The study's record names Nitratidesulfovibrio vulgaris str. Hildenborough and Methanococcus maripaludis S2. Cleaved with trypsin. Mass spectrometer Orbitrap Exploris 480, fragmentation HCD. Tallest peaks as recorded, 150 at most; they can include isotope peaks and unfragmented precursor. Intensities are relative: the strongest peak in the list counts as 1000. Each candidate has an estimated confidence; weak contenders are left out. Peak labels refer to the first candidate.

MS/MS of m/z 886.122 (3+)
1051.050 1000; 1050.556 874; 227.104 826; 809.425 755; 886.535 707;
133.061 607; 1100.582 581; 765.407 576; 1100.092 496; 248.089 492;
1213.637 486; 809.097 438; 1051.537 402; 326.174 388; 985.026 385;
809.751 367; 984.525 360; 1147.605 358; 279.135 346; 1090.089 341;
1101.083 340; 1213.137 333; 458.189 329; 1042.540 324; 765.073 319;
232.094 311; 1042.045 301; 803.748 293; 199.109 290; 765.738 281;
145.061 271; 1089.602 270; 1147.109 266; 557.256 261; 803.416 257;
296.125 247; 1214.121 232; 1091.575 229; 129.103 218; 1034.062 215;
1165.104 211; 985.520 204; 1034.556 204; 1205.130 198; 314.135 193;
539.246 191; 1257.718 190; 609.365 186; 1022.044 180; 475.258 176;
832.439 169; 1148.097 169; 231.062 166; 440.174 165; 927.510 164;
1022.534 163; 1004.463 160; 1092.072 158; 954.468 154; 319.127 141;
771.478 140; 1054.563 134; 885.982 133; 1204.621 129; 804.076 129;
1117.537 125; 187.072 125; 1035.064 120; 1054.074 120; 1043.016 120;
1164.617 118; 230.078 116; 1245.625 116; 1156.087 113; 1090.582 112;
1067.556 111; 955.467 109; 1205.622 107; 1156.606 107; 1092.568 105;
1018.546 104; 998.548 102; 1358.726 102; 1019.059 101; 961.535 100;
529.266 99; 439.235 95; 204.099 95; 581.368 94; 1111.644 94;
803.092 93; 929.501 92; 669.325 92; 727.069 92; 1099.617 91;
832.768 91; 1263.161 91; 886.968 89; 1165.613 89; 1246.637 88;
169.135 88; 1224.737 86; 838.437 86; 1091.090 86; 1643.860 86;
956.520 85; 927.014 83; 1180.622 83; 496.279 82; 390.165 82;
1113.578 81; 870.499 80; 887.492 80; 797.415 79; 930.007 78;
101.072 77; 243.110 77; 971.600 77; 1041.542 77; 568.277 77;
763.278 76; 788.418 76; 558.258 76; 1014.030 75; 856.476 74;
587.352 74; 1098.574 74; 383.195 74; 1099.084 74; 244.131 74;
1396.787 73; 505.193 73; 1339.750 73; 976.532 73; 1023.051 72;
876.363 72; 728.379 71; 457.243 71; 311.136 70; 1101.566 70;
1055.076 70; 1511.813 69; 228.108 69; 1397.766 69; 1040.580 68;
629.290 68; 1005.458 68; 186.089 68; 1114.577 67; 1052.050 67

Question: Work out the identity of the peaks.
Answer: 133.061 y1 +N, 248.089 y2 +D, 319.127 y3 +A, 390.165 y4 +A, 505.193 y5 +D, 763.278 y7 +EE, 876.363 y8 +L, 1004.463 y9 +K, 1117.537 y10 +L, 1245.625 y11 +K, 1358.726 y12 +L, 1643.860 y15 +GDI, 929.501 y17^2 +TL, 1022.044 y19^2 +GQ, 1050.556 y20^2 +G, 1100.092 y21^2 +V, 1164.617 y22^2 +E, 1213.137 y23^2 +P, 809.097 y23^3, 145.061 b2 +SG, 232.094 b3 +S, 458.189 b5 +PE, 557.256 b6 +V, 230.078 y2-H2O, 231.062 y2-NH3, 984.525 y18-H2O^2, 1041.542 y20-H2O^2, 1042.045 y20-NH3^2, 1091.575 y21-NH3^2, 1156.087 y22-NH3^2, 1204.621 y23-NH3^2, 311.136 b4-H2O, 440.174 b5-H2O, 539.246 b6-H2O, 204.099 a3, 529.266 a6, 243.110 int(GGQ), 296.125 int(SPE-H2O), 314.135 int(SPE), 326.174 int(PEV), 383.195 int(PEVG), 568.277 int(PEVGGQ), 101.072 imm(Q), 558.258 b6+i, 809.425 y23^3+i, 930.007 y17^2+i, 985.026 y18-H2O^2+i, 985.520 y18-H2O^2+2i, 1005.458 y9+i, 1042.540 y20-NH3^2+i, 1051.050 y20^2+i, 1092.072 y21-NH3^2+i, 1092.568 y21-NH3^2+2i, 1205.130 y23-NH3^2+i, 1205.622 y23-NH3^2+2i, 1213.637 y23^2+i, 1246.637 y11+i

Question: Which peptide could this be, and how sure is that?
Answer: SGSPEVGGQTLGDILKLKLEEDAADN
Est. probability: 99%